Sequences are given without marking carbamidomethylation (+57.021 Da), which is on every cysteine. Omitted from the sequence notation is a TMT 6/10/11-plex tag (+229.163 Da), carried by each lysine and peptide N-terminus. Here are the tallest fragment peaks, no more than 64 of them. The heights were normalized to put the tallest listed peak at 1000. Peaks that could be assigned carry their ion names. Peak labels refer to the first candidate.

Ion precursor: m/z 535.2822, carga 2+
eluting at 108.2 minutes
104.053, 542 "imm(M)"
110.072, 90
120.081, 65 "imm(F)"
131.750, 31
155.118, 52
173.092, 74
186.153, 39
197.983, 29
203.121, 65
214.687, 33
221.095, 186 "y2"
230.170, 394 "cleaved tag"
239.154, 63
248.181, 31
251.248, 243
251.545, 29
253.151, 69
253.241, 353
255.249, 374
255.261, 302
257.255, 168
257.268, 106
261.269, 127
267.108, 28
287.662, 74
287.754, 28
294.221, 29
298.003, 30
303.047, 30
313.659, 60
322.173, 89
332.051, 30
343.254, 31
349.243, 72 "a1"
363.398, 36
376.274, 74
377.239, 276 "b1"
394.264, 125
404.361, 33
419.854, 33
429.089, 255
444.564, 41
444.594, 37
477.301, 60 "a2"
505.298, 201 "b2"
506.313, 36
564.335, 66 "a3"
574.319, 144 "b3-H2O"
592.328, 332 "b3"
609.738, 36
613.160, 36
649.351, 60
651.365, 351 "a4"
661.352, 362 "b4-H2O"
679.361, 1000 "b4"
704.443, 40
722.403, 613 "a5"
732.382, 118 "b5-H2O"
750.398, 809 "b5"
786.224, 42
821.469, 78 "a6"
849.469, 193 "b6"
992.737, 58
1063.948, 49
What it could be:
1. FQSSAVMA | 98%
Monoisotopic mass: 1068.5477 Da
Mass error: +2.0 ppm
Matched intensity: 61%
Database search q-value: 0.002
From protein: Core Histone H2A/H2B/H3 domain-containing protein (A0A3Q2DFY3)
Position in protein: 121-128
Residues the ladder does not order: M7-A8

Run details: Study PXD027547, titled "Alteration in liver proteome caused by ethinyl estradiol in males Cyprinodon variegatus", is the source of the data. Species sampled: Cyprinodon variegatus. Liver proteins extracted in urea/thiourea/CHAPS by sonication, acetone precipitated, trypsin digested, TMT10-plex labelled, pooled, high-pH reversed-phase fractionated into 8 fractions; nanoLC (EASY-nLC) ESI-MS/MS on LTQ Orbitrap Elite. Sample conditions: run type: fraction series; material: liver; sex: male; TMT mix: 5 ethinyl estradiol 100 ng/L pools and 5 solvent control (DMSO) pools; time: 7 days exposure. Protein cleavage by trypsin. Instrument used: LTQ Orbitrap Elite.